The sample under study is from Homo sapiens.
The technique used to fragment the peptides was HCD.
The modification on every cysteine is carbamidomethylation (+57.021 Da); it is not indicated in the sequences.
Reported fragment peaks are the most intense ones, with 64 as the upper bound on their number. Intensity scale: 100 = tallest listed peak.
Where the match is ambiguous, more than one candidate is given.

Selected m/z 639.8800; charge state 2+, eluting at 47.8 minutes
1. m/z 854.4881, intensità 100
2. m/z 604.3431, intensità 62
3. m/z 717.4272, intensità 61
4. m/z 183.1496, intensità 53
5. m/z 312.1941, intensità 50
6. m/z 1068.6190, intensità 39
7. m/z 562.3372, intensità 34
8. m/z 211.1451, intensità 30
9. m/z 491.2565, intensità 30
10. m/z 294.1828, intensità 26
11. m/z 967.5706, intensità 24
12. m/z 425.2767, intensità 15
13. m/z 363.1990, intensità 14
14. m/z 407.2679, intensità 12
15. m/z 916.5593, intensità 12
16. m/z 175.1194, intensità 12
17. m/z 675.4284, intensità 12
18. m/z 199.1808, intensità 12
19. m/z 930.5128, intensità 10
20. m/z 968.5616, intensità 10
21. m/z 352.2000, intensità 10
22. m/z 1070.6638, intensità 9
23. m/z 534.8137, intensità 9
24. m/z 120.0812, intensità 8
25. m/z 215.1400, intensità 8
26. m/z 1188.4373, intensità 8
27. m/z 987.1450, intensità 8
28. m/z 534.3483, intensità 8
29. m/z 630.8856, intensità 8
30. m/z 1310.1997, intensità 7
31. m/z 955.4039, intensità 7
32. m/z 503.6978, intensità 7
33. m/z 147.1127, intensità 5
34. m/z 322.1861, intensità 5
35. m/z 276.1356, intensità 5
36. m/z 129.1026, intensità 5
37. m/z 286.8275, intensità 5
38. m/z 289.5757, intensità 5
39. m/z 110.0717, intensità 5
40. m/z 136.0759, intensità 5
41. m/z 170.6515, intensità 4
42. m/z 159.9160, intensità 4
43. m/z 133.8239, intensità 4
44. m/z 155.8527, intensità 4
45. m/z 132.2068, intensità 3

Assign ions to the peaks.
y1 +R = 175.1194; y3 +ST = 363.1990; y4 +Q = 491.2565; y5 +L = 604.3431; y6 +L = 717.4272; y7 +H = 854.4881; y8 +L = 967.5706; y9 +T = 1068.6190; y9 2+ = 534.8137; b2 +PI = 211.1451; b3 +T = 312.1941; b4 +L = 425.2767; b5 +H = 562.3372; b6 +L = 675.4284; b8 +LQ = 916.5593; b3-H2O = 294.1828; b4-H2O = 407.2679; a2 = 183.1496; int IT = 215.1400; int TLH = 352.2000; imm H = 110.0717

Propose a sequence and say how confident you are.
PITLHLLQSTR (99%)

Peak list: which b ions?
b2, b3, b4, b5, b6 and b8.

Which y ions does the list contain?
y1, y3, y4, y5, y6, y7, y8 and y9.

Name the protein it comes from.
Transcription elongation factor A protein 2 (TCEA2, Q15560), residues 38 to 48.

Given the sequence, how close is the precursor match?
A theoretical m/z of 639.8801 puts the error at -0.1 ppm.